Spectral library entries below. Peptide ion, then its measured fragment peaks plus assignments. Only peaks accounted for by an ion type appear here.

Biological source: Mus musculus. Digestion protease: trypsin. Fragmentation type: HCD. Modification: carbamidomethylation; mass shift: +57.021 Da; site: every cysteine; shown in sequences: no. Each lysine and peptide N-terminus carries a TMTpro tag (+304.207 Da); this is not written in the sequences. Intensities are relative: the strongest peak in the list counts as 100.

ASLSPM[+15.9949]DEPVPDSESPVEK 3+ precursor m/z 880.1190
169.133/35 [internal PV-CO]
185.092/6 [internal SP]
197.128/10 [internal PV]
213.087/13 [internal PD]
217.082/4 [internal SE]
245.077/4 [internal DE]
245.095/10 [internal PM[+15.9949]]
282.108/8 [internal PDS-H2O]
300.119/12 [internal PDS]
304.114/5 [internal SES]
342.129/8 [internal DEP]
360.122/25 [internal PM[+15.9949]D]
376.251/11 [b1]
388.746/12 [y4^2+]
429.162/11 [internal PDSE]
432.262/6 [y5^2+]
451.320/29 [y1]
463.284/11 [b2]
489.165/18 [internal PM[+15.9949]DE]
516.193/16 [internal PDSES]
558.358/4 [b3-H2O]
562.352/4 [y2-H2O]
576.368/25 [b3]
580.363/34 [y2]
586.217/7 [internal PM[+15.9949]DEP]
635.405/5 [a4]
637.334/8 [y9-H2O^2+]
645.389/14 [b4-H2O]
646.339/36 [y9^2+]
663.400/100 [b4]
679.431/11 [y3]
685.284/4 [internal PM[+15.9949]DEPV]
744.400/6 [y11^2+]
776.484/88 [y4]
863.516/36 [y5]
907.488/14 [b6]
958.516/9 [b7-CH4SO]
992.558/6 [y6]
1022.515/16 [b7]
1079.590/14 [y7]
1087.558/15 [b8-CH4SO]
1123.562/4 [a8]
1151.557/47 [b8]
1194.618/4 [y8]
1248.611/4 [b9]
1273.661/8 [y9-H2O]
1283.682/12 [b10-CH4SO]
1291.672/75 [y9]
1319.685/7 [a10]
1347.680/38 [b10]
1487.793/8 [y11]
ID confidence: 0.99

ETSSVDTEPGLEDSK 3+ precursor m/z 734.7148
155.081/37 [internal PG]
199.071/8 [internal DT-H2O]
213.087/3 [internal TE-H2O]
215.103/4 [internal VD]
217.082/4 [internal DT]
231.097/3 [internal TE]
243.134/5 [internal LE]
268.165/16 [internal PGL]
305.213/3 [intact tag]
397.208/18 [internal EPGL]
434.257/12 [b1]
451.320/24 [y1]
512.235/16 [internal PGLED]
516.289/9 [y7-H2O^2+]
525.294/100 [y7^2+]
535.305/8 [b2]
538.353/48 [y2]
604.328/6 [b3-H2O]
622.337/13 [b3]
635.369/4 [y3-H2O]
653.379/58 [y3]
691.359/22 [b4-H2O]
709.369/39 [b4]
764.411/9 [y4-H2O]
780.443/5 [a5]
782.422/55 [y4]
790.429/9 [b5-H2O]
808.437/27 [b5]
895.510/10 [y5]
923.464/47 [b6]
952.528/19 [y6]
1006.501/17 [b7-H2O]
1024.512/20 [b7]
1031.570/6 [y7-H2O]
1049.580/77 [y7]
1125.559/15 [a8]
1135.544/22 [b8-H2O]
1153.554/99 [b8]
1307.629/7 [b10]
ID confidence: 0.99